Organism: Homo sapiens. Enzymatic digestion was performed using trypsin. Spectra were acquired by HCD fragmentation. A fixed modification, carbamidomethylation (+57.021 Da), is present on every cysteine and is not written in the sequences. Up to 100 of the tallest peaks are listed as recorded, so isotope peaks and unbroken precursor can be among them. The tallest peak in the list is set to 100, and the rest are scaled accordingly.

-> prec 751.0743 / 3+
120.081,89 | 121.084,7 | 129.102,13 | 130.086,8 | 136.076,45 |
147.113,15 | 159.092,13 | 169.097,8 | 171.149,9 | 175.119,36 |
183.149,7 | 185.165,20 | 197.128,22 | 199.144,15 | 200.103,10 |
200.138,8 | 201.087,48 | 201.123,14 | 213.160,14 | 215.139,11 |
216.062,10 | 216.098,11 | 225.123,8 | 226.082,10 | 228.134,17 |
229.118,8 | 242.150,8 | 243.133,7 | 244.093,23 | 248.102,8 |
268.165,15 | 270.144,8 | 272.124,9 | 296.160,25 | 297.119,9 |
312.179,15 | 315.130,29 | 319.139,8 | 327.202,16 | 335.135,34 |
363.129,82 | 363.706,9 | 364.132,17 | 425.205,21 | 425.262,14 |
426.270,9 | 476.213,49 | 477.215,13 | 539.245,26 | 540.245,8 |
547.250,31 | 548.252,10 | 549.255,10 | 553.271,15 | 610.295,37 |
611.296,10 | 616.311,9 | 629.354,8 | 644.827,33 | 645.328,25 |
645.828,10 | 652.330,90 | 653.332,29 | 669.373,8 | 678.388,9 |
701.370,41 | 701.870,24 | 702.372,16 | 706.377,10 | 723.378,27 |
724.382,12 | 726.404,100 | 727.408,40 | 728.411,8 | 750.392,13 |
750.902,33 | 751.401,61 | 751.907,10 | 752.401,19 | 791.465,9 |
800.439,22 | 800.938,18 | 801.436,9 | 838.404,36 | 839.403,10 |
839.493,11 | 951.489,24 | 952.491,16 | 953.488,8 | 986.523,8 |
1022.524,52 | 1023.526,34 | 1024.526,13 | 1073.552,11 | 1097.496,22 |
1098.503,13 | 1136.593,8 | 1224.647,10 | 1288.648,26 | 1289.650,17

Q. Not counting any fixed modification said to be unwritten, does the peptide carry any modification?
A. Yes, the following: cyclisation to pyroglutamate on the N-terminus and oxidation on M14.

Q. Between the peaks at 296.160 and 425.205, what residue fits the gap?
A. Gap 129.045: glutamate (E), residue mass 129.043.

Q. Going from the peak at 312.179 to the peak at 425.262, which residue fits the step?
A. It works out to 113.083, which fits leucine or isoleucine (L/I) (residue mass 113.084).

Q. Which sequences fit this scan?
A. [-17.0265]-QLAENLVVIGGTSM[+15.9949]LPGFLHR (confidence 90%)

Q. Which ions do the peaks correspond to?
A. y1 at 175.119, y2 at 312.179, y3 at 425.262, y5 at 629.354, y6 at 726.404, y6^2+ at 363.706, y7 at 839.493, y8 at 986.523, y9 at 1073.552, y11^2+ at 616.311, y12 at 1288.648, y12^2+ at 644.827, y13^2+ at 701.370, y15^2+ at 800.439, b2 at 225.123, b3 at 296.160, b4 at 425.205, b5 at 539.245, b6 at 652.330, y12-CH4SO at 1224.647, y13-CH4SO^2+ at 669.373, a2 at 197.128, a3 at 268.165, GGT internal at 216.098, IGG internal at 228.134, AEN-H2O internal at 297.119, AEN internal at 315.130, NLV internal at 327.202, NLVV internal at 426.270, imm. F at 120.081, imm. F iso1 at 121.084, b5 iso1 at 540.245, y12^2+ iso1 at 645.328, y12^2+ iso2 at 645.828, b6 iso1 at 653.332, y13^2+ iso1 at 701.870, y13^2+ iso2 at 702.372, y6 iso1 at 727.408, y6 iso2 at 728.411, y15^2+ iso1 at 800.938, y15^2+ iso2 at 801.436, y12 iso1 at 1289.650

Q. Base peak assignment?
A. m/z 726.404 = y6; the last 6 residues (PGFLHR), charge 1+.